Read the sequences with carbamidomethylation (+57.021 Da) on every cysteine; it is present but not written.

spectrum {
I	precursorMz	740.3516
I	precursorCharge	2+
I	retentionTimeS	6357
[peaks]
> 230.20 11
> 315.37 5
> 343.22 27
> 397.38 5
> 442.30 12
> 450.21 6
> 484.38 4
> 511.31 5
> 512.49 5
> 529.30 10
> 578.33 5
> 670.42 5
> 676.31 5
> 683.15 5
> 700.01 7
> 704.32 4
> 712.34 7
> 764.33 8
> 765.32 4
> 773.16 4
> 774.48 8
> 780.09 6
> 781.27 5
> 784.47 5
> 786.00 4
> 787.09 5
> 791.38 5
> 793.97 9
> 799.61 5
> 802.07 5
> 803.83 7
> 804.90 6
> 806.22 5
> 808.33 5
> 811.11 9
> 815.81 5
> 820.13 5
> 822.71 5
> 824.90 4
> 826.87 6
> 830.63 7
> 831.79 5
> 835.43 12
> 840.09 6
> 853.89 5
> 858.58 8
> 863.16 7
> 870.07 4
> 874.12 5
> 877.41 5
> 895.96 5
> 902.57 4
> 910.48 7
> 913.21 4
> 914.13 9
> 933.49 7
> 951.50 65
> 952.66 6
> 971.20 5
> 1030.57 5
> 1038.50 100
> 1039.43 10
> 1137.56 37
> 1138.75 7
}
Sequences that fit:
1. DNIVSPLYQYMH | high, 99%
Mods: none
Molecular formula: C67H98N16O20S
Monoisotopic mass: 1478.6864 Da
Matched intensity: 54%
Source protein: 1,3-beta-glucan synthase component bgs4 (bgs4, O74475)
Residues: 419-430
Observed mass: 1478.689 Da
Peak assignments: 450.21 y(3) +YMH; 578.33 y(4) +Q; 951.50 y(7) +PLY; 1038.50 y(8) +S; 1137.56 y(9) +V; 230.20 b(2) +DN; 343.22 b(3) +I; 442.30 b(4) +V; 529.30 b(5) +S; 902.57 b(8) +PLY; 1030.57 b(9) +Q; 933.49 y(7)-H2O; 511.31 b(5)-H2O; 952.66 y(7) isotope; 1039.43 y(8) isotope; 1138.75 y(9) isotope

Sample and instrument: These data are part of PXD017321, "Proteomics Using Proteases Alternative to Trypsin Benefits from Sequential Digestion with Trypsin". The sample under study is from Schizosaccharomyces pombe OY26. Sample details: strain: oy26; material: whole cell lysate; extract: in-gel digest with AspN. Digest: Asp-N. Peptides were fragmented with CID and the spectra were recorded on LTQ Orbitrap Elite. Fragment masses are of low resolution, good to about 0.5 m/z.